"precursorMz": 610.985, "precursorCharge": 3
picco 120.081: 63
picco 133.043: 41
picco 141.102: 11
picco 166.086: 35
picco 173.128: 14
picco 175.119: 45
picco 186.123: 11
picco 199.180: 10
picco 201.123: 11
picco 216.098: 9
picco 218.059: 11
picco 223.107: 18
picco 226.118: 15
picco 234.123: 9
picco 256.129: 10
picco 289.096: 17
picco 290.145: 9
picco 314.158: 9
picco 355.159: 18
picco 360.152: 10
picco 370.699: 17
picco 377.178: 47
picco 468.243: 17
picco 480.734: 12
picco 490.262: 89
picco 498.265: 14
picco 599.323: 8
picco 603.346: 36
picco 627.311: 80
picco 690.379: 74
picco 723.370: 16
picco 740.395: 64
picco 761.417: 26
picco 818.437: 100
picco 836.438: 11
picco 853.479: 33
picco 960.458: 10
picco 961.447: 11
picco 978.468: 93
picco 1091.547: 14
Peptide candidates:
#1 [Carbamidomethyl]-KSPQELLC[Carbamidomethyl]GASLISDR [0.50]
#2 K[Carbamidomethyl]SPQELLC[Carbamidomethyl]GASLISDR [0.40]
Positional isomers that this scan does not fully resolve.
Assigned peaks (first sequence):
133.043 C(cam) immonium
173.128 internal SL-CO
175.119 y1
186.123 b1
201.123 internal SL
216.098 internal GAS
218.059 internal C[Carbamidomethyl]G
226.118 internal PQ
256.129 b2-NH3
289.096 internal C[Carbamidomethyl]GA
290.145 y2
314.158 b5 2+
355.159 internal PQE
360.152 y3-NH3
370.699 b6 2+
377.178 y3
468.243 internal PQEL
480.734 y9-H2O 2+
490.262 y4
498.265 b4
603.346 y5
627.311 b5
690.379 y6
723.370 b6-NH3
740.395 b6
761.417 y7
818.437 y8
853.479 b7
960.458 y9-H2O
961.447 y9-NH3
978.468 y9
1091.547 y10

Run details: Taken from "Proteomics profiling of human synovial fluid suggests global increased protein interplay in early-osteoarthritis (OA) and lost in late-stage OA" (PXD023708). Sampled organism(s): Homo sapiens. The sample: material: synovial fluid; clinical group: knee osteoarthritis. The digestion used trypsin. Fragmentation was carried out by HCD, with Q Exactive HF-X as the instrument.